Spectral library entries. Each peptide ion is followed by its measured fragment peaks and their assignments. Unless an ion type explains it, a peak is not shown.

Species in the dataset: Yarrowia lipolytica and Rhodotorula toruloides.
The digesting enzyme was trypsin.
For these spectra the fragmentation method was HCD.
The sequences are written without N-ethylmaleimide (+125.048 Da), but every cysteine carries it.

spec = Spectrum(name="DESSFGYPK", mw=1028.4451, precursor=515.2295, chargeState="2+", ms2={120.080: (9, "immonium F"), 129.102: (3, "y1-H2O+"), 136.075: (2, "immonium Y"), 147.112: (8, "y1+"), 217.081: (58, "a2+"), 226.154: (6, "y2-H2O+"), 244.164: (44, "y2+"), 245.076: (39, "b2+"), 314.097: (4, "b3-H2O+"), 332.108: (6, "b3+"), 379.160: (3, "int SSFG"), 401.129: (3, "b4-H2O+"), 407.228: (4, "y3+"), 464.249: (16, "y4+"), 506.224: (8, "p-H2O++"), 611.318: (19, "y5+"), 698.349: (26, "y6+"), 785.381: (100, "y7+"), 896.411: (4, "y8-H2O+"), 914.430: (4, "y8+")})
ID confidence: very strong, 99%

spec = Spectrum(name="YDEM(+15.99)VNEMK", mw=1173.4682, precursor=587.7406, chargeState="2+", ms2={129.101: (10, "y1-H2O+"), 130.086: (12, "y1-NH3+"), 136.075: (100, "immonium Y"), 147.112: (19, "y1+"), 251.102: (22, "a2+"), 278.152: (19, "y2+"), 279.096: (24, "b2+"), 389.182: (8, "y3-H2O+"), 408.140: (8, "b3+"), 497.204: (9, "y8-H2O++"), 506.213: (26, "y8++"), 521.233: (28, "y4+"), 555.184: (14, "b4+"), 620.305: (30, "y5+"), 767.344: (16, "y6+"), 896.383: (26, "y7+"), 947.413: (22, "y8-CH4SO+"), 1011.411: (30, "y8+")})
ID confidence: very strong, 99%